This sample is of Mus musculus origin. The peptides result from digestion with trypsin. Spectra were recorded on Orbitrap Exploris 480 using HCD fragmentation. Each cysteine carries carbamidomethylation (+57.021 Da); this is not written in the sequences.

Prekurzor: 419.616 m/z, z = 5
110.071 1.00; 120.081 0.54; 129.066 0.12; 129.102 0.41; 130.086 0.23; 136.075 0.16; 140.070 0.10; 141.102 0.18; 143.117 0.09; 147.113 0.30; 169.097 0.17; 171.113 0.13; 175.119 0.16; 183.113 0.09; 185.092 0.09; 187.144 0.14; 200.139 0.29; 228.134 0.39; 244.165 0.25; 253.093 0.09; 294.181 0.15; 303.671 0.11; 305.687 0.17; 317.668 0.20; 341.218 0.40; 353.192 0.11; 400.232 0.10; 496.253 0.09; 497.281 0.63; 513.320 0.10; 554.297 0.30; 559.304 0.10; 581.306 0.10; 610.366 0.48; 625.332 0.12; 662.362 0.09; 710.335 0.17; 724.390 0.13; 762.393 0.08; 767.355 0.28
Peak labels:
| m/z | ion |
|---|---|
| 147.11 | y1 |
| 244.17 | y2 |
| 341.22 | y3 |
| 171.11 | y3++ |
| 662.36 | y6 |
| 129.10 | y1-H2O |
| 130.09 | y1-NH3 |
| 110.07 | H immonium |
| 120.08 | F immonium |
Candidate: QTFTHNPLLQHDPSHPPK (60%); else none of these (40%)
Measured neutral mass: 2093.044 Da